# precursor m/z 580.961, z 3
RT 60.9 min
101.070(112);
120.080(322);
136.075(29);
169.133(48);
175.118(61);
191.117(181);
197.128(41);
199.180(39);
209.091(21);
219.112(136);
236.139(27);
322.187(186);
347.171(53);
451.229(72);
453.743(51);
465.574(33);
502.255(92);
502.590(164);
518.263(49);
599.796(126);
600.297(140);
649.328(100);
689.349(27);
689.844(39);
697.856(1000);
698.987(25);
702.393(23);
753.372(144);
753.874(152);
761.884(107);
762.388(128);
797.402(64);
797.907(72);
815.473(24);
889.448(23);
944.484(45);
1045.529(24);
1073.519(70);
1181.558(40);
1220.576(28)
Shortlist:
#1 FAQPVYEAIRDEFR (confidence 0.99)
Mods: none; Formula: C80H117N21O23; Theoretical neutral mass: 1739.8631 Da; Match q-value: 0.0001; Protein match: Aspartyl protease AED3 (AED3, O04496); Residues: 336-349; Organism: Arabidopsis thaliana; Observed mass: 1739.861 Da
Interpreted peaks: 101.07 (Imm-Q); 120.08 (Imm-F); 136.08 (Imm-Y); 169.13 (internal PV-CO); 175.12 (y1); 191.12 (a2); 197.13 (internal PV); 219.11 (b2); 322.19 (y2); 347.17 (b3); 451.23 (y3); 453.74 (y7^2); 465.57 (y11^3); 518.26 (y8^2); 599.80 (y9^2); 600.30 (y9^2+i); 649.33 (y10^2); 697.86 (y11^2); 753.37 (y12-NH3^2); 753.87 (y12-NH3^2+i); 761.88 (y12^2); 762.39 (y12^2+i); 797.40 (y13^2); 797.91 (y13^2+i); 889.45 (y7-NH3); 1181.56 (y9-NH3)

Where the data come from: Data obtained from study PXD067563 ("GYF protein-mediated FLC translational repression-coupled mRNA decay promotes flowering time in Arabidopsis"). The sample was prepared from Arabidopsis thaliana. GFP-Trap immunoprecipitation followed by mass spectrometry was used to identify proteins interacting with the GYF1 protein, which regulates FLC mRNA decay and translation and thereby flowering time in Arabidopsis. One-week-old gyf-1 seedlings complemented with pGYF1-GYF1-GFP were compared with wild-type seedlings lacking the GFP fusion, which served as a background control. Conditions of this sample: material: seedlings; time: 1 week old; genotype: wild type; treatment: GFP-Trap pull-down; extract: GFP-Trap immunoprecipitate, on-bead digest. The peptides come from proteins digested with trypsin. Instrument: Orbitrap Eclipse (fragmentation by HCD).